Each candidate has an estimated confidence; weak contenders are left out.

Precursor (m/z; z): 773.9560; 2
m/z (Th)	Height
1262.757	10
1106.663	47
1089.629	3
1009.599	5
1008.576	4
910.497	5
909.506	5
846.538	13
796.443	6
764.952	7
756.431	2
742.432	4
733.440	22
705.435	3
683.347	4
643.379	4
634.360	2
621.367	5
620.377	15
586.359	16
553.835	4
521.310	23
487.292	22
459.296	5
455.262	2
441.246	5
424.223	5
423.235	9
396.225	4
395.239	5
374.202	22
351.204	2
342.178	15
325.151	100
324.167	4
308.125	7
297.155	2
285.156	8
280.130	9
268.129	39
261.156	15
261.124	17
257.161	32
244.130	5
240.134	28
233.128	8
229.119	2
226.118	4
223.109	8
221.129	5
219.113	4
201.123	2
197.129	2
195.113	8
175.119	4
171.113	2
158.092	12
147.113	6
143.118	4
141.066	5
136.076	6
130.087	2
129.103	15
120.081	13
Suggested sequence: no reliable match
Observed mass: 1545.897 Da

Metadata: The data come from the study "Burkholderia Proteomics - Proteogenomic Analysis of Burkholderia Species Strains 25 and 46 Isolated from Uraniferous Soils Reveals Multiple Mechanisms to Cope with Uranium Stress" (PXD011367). Biological source: Burkholderia sp. H5.7(2011). Recorded for this sample: strain: SRS-46; genome: SAMN08567954; material: cells; treatment: untreated (no uranium); dose: 0 µM uranium; time: 1 day; medium: 4 M medium with 0.04% yeast extract. enzyme=trypsin. Instrument for these spectra: Q Exactive.